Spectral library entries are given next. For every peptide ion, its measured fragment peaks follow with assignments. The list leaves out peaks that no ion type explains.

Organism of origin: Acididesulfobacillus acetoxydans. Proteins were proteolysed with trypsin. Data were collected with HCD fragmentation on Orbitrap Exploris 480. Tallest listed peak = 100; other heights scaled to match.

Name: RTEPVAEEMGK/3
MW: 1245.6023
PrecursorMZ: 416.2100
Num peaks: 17
102.056 27 imm E
112.088 13 imm R-NH3
129.103 96 y1-H2O
130.088 17 y1-NH3
147.115 36 y1
186.126 12 y2-H2O
204.136 76 y2
330.135 11 internal AEE
335.180 27 y3
359.213 12 a3
387.201 100 b3
464.223 13 y4
484.253 58 b4
583.328 28 b5
593.266 19 y5
654.355 10 b6
664.301 53 y6
Conf.: 0.99